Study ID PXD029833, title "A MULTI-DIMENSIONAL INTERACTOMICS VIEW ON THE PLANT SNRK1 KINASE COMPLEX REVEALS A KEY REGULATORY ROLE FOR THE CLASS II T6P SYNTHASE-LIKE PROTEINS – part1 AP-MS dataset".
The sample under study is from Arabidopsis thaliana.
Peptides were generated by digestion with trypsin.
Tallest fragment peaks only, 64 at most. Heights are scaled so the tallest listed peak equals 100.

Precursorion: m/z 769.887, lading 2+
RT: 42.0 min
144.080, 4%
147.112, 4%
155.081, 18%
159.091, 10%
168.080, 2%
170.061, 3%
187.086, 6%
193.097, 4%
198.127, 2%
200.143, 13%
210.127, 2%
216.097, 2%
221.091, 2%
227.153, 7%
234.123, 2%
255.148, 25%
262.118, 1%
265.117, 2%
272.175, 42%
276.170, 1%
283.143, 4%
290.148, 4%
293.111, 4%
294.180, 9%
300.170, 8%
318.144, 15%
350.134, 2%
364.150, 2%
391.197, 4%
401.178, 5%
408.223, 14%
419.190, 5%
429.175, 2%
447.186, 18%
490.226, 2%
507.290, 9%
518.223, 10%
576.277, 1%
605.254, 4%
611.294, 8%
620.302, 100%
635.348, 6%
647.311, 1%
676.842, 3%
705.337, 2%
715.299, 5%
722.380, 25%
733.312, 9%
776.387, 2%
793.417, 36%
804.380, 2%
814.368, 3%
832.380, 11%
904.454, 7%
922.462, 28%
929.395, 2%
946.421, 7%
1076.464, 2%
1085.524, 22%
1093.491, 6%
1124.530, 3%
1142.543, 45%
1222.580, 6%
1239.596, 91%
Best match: WLPGYEASQVNFK 99%
Chemical formula: C73H103N17O20; Monoisotopic mass: 1537.7565 Da; Bond coverage: 12 of 12
Assignments:
- y1 +K, 147.112
- y2 +F, 294.180
- y3 +N, 408.223
- y4 +V, 507.290
- y5 +Q, 635.348
- y6 +S, 722.380
- y7 +A, 793.417
- y8 +E, 922.462
- y9 +Y, 1085.524
- y10 +G, 1142.543
- y11 +P, 1239.596
- y11(2+), 620.302
- y12(2+) +L, 676.842
- b2 +WL, 300.170
- y2-18, 276.170
- y3-17, 391.197
- y7-17, 776.387
- y8-18, 904.454
- y10-18, 1124.530
- y11-17, 1222.580
- y11-18(2+), 611.294
- a2, 272.175
- internal PG, 155.081
- internal GY-28, 193.097
- internal SQ, 216.097
- internal GY, 221.091
- internal NF-28, 234.123
- internal NF, 262.118
- internal YE-28, 265.117
- internal YE, 293.111
- internal PGY, 318.144
- internal GYE, 350.134
- internal YEA, 364.150
- internal PGYE, 447.186
- internal PGYEA, 518.223
- internal PGYEAS, 605.254
- imm W, 159.091